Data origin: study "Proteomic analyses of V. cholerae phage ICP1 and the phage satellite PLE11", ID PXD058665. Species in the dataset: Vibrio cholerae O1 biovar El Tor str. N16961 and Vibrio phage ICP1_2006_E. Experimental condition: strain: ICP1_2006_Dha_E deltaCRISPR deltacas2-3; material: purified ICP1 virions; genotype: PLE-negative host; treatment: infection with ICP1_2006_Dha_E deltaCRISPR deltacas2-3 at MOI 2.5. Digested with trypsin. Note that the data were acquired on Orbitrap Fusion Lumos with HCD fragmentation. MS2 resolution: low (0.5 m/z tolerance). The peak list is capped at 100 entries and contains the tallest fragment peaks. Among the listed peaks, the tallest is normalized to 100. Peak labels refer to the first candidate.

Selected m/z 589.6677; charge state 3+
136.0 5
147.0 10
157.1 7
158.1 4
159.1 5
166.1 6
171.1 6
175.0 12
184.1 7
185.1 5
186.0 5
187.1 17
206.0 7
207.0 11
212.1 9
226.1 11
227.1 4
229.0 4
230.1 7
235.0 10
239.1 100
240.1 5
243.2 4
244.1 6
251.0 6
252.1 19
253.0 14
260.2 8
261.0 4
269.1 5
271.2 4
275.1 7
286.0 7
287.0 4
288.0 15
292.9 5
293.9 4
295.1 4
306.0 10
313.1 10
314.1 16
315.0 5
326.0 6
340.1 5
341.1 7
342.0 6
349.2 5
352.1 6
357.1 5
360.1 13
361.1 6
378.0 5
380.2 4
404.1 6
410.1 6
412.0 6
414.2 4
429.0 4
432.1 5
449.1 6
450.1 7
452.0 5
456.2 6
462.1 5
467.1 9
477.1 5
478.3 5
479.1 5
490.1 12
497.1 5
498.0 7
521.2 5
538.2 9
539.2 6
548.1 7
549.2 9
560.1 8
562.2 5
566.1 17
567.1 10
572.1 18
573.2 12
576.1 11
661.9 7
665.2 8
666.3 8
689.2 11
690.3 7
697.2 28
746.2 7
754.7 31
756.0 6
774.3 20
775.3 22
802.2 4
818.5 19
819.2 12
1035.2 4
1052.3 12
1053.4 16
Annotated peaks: y1 +K (147.0), y2 +L (260.2), y4 +TT (462.1), y7 +PNT (774.3), b2 +HN (252.1), b4 +GT (410.1), b5 +G (467.1), b6 +V (566.1), b7 +V (665.2), b15^2+ (754.7), b2-NH3 (235.0), b5-H2O (449.1), b6-NH3 (549.2), a6 or y16-H2O^3+ (538.2)
Potential peptides:
1. HNGTGVVVTKPNTTTLK [99%]
PTMs: none; Formula: C76H131N23O25; Calculated monoisotopic mass: 1765.9686 Da; Precursor mass error: +7.1 ppm; Cleavages seen: 9 of 16; Observed mass: 1765.981 Da; Residues whose order the peaks leave open: H1-N2, G3-T4, V8-K10, P11-T13